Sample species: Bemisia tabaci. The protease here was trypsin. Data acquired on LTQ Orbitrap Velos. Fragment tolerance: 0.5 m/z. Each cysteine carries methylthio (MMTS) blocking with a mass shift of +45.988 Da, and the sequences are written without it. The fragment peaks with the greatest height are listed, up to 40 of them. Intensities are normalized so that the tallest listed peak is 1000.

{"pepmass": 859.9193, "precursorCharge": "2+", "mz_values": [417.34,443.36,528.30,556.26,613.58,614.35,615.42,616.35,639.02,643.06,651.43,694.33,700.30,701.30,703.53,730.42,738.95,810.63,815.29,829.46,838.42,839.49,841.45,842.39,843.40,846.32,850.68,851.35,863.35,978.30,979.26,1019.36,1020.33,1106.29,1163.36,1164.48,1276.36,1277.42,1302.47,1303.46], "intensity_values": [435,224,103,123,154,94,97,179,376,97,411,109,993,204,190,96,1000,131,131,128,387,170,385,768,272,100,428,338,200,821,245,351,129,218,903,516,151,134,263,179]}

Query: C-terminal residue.
Arginine, i.e. R.

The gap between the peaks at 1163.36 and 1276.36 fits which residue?
The observed gap, 113.00, agrees with the residue mass of leucine or isoleucine (L/I), 113.08.

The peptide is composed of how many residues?
Length: 15 residues.

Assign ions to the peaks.
y_13^2+ 738.95
y_6 700.30
y_10 1163.36
y_8 978.30
y_10 M+1 1164.48
y_3 417.34
precursor-H2O^2+ 850.68
y_11^2+ 639.02
b_9 1019.36
b_12 1302.47
y_8 M+1 979.26
y_9 1106.29
y_6 M+1 701.30
y_7 863.35
y_12^2+ 703.53
b_12 M+1 1303.46
y_11 1276.36
y_11 M+1 1277.42
b_9 M+1 1020.33
b_5 556.26
y_12-H2O^2+ 694.33
a_5 528.30
y_7-NH3 846.32

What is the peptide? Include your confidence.
IEAEIGKDYPADNQR
Est. probability: 99%

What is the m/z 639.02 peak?
m/z 639.02 is identified as y_11^2+, representing the last 11 residues (IGKDYPADNQR), charge 2+.

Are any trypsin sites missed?
missed=1; after K7.

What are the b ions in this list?
b5, b9 and b12.

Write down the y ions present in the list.
y3, y6, y7, y8, y9, y10, y11, y12 and y13.